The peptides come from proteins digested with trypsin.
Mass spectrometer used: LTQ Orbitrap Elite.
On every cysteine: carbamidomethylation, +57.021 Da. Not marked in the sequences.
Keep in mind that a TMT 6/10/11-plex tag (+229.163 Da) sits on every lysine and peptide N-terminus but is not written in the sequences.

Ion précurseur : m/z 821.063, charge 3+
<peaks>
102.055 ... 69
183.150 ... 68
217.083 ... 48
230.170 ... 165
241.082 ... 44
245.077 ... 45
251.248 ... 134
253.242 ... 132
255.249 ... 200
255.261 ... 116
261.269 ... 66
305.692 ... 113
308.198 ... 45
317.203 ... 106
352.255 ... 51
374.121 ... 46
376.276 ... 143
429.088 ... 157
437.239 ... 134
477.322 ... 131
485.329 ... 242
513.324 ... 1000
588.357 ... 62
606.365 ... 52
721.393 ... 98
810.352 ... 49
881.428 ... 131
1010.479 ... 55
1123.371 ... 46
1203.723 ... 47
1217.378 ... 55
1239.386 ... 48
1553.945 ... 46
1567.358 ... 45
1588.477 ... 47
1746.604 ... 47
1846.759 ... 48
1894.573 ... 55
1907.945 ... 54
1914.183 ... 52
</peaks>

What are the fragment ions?
376.276 is y1 +K; 477.322 is y2 +T; 606.365 is y3 +E; 721.393 is y4 +D; 881.428 is y5 +C; 317.203 is b1 +S; 513.324 is b3 +PV; 588.357 is y3-H2O; 485.329 is a3; 217.083 is internal ED-CO; 245.077 is internal ED; 308.198 is internal PPL; 374.121 is internal EED; 437.239 is internal PPLE; 102.055 is Imm-E; 230.170 is intact tag

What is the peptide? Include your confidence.
SPVPPLEEEDEECDETK - 0.99

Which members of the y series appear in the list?
y1, y2, y3, y4 and y5.

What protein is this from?
Heterogeneous nuclear ribonucleoprotein Ub (A0A3Q2CDJ7), residues 179 to 195 (shared; other genes: 2).

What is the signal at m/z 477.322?
The signal at m/z 477.322 corresponds to y2, namely the last 2 residues (TK), charge 1+.

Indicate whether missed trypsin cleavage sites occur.
None were missed.